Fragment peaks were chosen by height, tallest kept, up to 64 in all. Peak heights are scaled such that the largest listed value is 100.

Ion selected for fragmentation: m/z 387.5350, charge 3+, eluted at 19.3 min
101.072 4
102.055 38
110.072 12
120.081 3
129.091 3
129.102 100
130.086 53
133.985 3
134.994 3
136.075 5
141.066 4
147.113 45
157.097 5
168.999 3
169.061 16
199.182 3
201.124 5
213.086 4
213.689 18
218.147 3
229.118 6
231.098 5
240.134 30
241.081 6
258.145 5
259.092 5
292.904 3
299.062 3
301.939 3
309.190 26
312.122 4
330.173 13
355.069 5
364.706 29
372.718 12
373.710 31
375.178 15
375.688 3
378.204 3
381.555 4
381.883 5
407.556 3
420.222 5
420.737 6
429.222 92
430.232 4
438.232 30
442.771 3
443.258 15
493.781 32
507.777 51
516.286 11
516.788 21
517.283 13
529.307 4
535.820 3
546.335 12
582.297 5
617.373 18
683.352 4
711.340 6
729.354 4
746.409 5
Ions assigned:
mz,ion
147.113,y1
218.147,y2
546.335,y5
617.373,y6
309.190,y6++
746.409,y7
373.710,y7++
438.232,y8++
516.286,y10++
129.102,y1-H2O
130.086,y1-NH3
201.124,y2-NH3
529.307,y5-NH3
364.706,y7-H2O++
429.222,y8-H2O++
169.061,b2-H2O
102.055,a1
258.145,a3
157.097,int GV
229.118,int VE
231.098,int EE-CO
241.081,int EE-H2O
259.092,int EE
Possible identities:
- EGVEEAARTAK 0.99
Share of listed intensity explained: 62% | Bond coverage: 7 of 10 | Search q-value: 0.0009 | Taxon: Mus musculus | Order not fixed by the main ion series: G2-V3, A7-T9

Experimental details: Organism of origin: Mus musculus. Protein cleavage by trypsin. Peptides were fragmented with HCD and the spectra were recorded on Q Exactive HF.